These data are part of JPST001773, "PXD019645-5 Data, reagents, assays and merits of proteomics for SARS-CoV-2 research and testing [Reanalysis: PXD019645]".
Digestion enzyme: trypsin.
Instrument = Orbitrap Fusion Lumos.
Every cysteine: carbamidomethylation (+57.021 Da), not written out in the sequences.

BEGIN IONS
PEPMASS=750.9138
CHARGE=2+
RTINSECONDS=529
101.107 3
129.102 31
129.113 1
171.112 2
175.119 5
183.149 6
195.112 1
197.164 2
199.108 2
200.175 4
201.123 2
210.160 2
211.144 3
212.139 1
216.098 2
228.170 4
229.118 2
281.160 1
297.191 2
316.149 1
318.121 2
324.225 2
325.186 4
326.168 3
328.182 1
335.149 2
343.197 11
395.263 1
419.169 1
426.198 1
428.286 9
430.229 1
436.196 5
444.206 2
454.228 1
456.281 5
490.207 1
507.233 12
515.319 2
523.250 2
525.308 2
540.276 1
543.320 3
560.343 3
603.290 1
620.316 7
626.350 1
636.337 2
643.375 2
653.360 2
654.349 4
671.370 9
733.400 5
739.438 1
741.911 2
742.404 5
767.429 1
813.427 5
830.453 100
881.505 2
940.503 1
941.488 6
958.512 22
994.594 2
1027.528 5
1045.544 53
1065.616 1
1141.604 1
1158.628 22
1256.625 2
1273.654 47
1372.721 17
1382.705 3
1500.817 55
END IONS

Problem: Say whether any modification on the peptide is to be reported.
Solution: None to report.

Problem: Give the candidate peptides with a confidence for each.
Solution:
1. KVDLSQPLIATCR: 99%

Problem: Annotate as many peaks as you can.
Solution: 830.453 [y_7], 1500.817 [precursor], 1045.544 [y_9], 1273.654 [y_11], 958.512 [y_8], 1158.628 [y_10], 1372.721 [y_12], 507.233 [y_4], 343.197 [b_3], 428.286 [a_4], 671.370 [b_6], 620.316 [y_5], 941.488 [y_8-NH3], 813.427 [y_7-NH3], 733.400 [y_6], 1027.528 [y_9-H2O], 742.404 [precursor-NH3^2], 175.119 [y_1], 436.196 [y_3], 456.281 [b_4], 325.186 [b_3-H2O], 654.349 [b_6-NH3], 228.170 [b_2], 200.175 [a_2], 326.168 [b_3-NH3], 211.144 [b_2-NH3], 101.107 [a_1], 229.118 [internal-DL], 201.123 [internal-LS], 741.911 [precursor-H2O^2], 653.360 [b_6-H2O], 1256.625 [y_11-NH3], 994.594 [b_9], 210.160 [b_2-H2O], 216.098 [internal-SQ], 881.505 [b_8], 335.149 [y_2], 318.121 [y_2-NH3], 324.225 [internal-PLI], 643.375 [a_6], 444.206 [internal-DLSQ], 940.503 [y_8-H2O], 490.207 [y_4-NH3], 419.169 [y_3-NH3], 603.290 [y_5-NH3], 395.263 [internal-PLIA], 316.149 [internal-DLS], 1141.604 [y_10-NH3], 129.113 [immonium R]

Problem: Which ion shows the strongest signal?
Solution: Ion: y_7. m/z: 830.453. Corresponds to the last 7 residues (PLIATCR), charge 1+.

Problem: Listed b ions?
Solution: b2, b3, b4, b6, b8 and b9.

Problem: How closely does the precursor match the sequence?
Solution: m/z (calc) = 750.9138; error = 0.0 ppm.

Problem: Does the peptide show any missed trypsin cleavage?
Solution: Yes, 1: after K1.